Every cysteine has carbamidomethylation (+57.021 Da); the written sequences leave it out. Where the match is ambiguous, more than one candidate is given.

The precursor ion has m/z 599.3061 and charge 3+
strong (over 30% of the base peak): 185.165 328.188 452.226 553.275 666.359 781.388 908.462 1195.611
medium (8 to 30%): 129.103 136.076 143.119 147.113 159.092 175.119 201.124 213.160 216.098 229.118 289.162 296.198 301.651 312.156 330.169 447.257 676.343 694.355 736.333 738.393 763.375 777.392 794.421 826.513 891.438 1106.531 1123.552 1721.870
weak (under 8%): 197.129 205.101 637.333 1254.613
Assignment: LVDITMSQNQLTYNR
Reliability: weak, 50%
Runners-up: LVDITMSQNQITYNR, weak, 50%
Interpreted peaks, assuming the first: 136.076 [imm Y] | 175.119 [y1] | 185.165 [a2] | 201.124 [int(DI-CO)] | 213.160 [b2] | 216.098 [int(SQ)] | 229.118 [int(DI)] | 289.162 [y2] | 312.156 [int(DIT-H2O)] | 328.188 [b3] | 330.169 [int(DIT)] | 452.226 [y3] | 553.275 [y4] | 666.359 [y5] | 777.392 [y6-NH3] | 794.421 [y6] | 891.438 [y7-NH3] | 908.462 [y7] | 1106.531 [y9-NH3] | 1123.552 [y9]

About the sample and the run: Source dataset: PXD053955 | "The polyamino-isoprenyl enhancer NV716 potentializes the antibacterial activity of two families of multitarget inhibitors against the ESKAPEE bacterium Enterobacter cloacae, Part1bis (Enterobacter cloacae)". Organism(s): Enterobacter cloacae. Sample conditions: strain: ATCC 23355; material: cell lysate; extract: streptavidin enrichment of click-labelled proteins. Proteins were cut into peptides with trypsin. The experiment used Q Exactive Plus as its mass spectrometer. Charge deconvolution was applied to those fragments whose charge was readable.